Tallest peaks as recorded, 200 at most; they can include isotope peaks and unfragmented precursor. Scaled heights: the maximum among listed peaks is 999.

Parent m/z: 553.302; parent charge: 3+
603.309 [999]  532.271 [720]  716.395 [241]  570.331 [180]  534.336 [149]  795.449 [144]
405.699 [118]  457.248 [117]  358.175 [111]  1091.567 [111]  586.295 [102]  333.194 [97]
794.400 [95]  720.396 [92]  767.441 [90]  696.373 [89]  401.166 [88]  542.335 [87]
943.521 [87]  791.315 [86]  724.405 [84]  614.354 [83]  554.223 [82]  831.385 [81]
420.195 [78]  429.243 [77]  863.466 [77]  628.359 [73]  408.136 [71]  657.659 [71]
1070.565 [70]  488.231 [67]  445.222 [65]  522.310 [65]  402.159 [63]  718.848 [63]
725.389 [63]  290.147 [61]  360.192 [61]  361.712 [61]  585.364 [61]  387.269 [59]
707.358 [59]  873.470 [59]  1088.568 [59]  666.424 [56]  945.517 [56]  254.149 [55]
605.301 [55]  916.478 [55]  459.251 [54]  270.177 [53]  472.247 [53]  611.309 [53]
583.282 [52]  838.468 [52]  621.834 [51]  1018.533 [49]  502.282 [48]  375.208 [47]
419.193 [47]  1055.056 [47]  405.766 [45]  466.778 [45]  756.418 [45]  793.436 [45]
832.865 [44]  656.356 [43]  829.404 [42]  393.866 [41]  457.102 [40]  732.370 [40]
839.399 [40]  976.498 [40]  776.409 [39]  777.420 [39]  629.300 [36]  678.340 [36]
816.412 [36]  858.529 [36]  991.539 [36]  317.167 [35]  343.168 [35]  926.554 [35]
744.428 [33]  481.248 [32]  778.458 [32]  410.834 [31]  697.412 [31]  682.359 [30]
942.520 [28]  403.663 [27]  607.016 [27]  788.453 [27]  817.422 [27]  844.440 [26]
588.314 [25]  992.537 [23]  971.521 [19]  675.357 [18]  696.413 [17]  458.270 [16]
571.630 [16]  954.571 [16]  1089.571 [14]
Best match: LPPYVPGAFIAIEDR 0.99
Formula: C79H120N18O21; Explained intensity: 45%; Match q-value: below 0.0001; Protein: Multimodular transpeptidase-transglycosylase PBP 1A (pbp1A, A0A0H3C701); Residues: 240-254; Species: Caulobacter vibrioides; Observed mass: 1656.884 Da
Peaks accounted for: 290.15 y2, 419.19 y3, 532.27 y4, 603.31 y5, 716.40 y6, 863.47 y7, 991.54 y9, 1088.57 y10, 570.33 b5, 724.41 b7, 795.45 b8, 942.52 b9, 402.16 y3-NH3, 586.30 y5-NH3, 916.48 y8-H2O, 459.25 y8-NH3++, 1070.57 y10-H2O, 777.42 b8-H2O, 542.34 a5, 696.41 a7, 254.15 int. VPG, 358.18 int. PPY, 360.19 int. PYV, 457.25 int. PPYV, 992.54 y9 M+1, 1089.57 y10 M+1

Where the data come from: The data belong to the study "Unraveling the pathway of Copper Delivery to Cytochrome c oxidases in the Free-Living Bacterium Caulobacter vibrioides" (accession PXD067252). Material from Caulobacter vibrioides NA1000 was analysed. Recorded for this sample: strain: NA1000; material: whole cells. Proteolysis was carried out with trypsin. Acquired on timsTOF Pro.